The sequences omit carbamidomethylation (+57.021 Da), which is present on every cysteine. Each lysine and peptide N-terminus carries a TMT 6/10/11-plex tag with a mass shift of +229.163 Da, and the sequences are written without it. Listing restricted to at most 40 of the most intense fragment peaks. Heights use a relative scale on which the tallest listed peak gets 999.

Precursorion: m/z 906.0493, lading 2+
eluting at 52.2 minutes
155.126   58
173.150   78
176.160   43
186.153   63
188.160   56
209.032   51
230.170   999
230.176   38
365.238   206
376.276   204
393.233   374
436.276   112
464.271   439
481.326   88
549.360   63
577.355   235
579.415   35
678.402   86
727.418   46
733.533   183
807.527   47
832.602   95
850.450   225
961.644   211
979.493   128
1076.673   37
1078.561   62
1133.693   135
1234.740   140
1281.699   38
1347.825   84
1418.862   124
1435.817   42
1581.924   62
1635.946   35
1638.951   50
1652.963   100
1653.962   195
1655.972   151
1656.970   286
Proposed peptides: {"YALTGDEVKK": "99%"}
Molecular formula: C74[13C]12H142N15[15N]3O23 | Share of listed intensity explained: 73% | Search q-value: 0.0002
Peak labels: 230.170: tag ion, 365.238: a1, 376.276: y1, 393.233: b1, 436.276: a2, 464.271: b2, 549.360: a3, 577.355: b3, 678.402: b4, 733.533: y2, 832.602: y3, 850.450: b6, 961.644: y4, 979.493: b7, 1076.673: y5, 1078.561: b8, 1133.693: y6, 1234.740: y7, 1347.825: y8, 1418.862: y9, 1435.817: b9

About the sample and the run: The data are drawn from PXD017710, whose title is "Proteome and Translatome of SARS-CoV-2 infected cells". Source organism: Homo sapiens. Methanol/chloroform precipitation, urea lysis, LysC/trypsin digestion, C18 SepPak desalting, TMT labelling, pooling, high-pH reversed-phase fractionation (8 fractions); Q Exactive HF. Conditions of this sample: run type: fraction series; material: cells; fraction: 5. The peptides come from proteins digested with trypsin. Fragment spectra were generated by HCD and measured on Q Exactive HF.